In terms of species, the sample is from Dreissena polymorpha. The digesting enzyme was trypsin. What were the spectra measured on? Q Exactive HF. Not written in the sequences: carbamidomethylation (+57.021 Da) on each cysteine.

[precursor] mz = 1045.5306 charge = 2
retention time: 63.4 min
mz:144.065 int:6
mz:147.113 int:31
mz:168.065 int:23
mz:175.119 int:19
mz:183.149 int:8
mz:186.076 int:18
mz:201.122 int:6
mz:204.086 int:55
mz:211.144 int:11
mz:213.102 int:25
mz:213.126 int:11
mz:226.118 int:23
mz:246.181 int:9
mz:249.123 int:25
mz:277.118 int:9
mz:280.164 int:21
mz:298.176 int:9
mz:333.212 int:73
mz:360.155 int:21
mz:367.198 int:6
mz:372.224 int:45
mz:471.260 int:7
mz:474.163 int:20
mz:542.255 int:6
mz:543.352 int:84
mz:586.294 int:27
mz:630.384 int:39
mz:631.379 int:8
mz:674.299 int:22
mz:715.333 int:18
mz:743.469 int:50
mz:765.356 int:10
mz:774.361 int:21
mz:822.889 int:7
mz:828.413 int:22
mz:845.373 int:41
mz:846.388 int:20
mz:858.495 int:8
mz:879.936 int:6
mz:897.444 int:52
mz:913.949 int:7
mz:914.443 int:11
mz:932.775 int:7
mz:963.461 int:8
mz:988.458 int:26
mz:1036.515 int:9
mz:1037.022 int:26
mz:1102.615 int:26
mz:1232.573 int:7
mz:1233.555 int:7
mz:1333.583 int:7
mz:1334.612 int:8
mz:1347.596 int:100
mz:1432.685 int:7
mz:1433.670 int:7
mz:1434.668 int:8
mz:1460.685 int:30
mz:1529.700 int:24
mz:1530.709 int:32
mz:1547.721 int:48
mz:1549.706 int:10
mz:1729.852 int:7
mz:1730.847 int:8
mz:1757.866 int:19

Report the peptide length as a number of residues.
18 residues long.

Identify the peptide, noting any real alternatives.
KARDDELCPFDISPISVK (99%)

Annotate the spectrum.
147.113 → y1 +K
246.181 → y2 +V
333.212 → y3 +S
543.352 → y5 +PI
630.384 → y6 +S
743.469 → y7 +I
858.495 → y8 +D
1102.615 → y10 +PF
471.260 → b4
586.294 → b5 +D
715.333 → b6 +E
828.413 → b7 +L
988.458 → b8 +C
1232.573 → b10 +PF
1347.596 → b11 +D
674.299 → b11 2+
1460.685 → b12 +I
1547.721 → b13 +S
774.361 → b13 2+
822.889 → b14 2+ +P
1757.866 → b15 +I
1529.700 → b13-H2O
1530.709 → b13-NH3
765.356 → b13-H2O 2+
913.949 → b16-H2O 2+
914.443 → b16-NH3 2+
963.461 → b17-H2O 2+
1432.685 → a12
1729.852 → a15
1036.515 → precursor-H2O 2+
1037.022 → precursor-NH3 2+
183.149 → internal-PI-CO
201.122 → internal-IS
211.144 → internal-PI
280.164 → internal-ISP-H2O
298.176 → internal-ISP
360.155 → internal-PFD
1730.847 → a15 M+1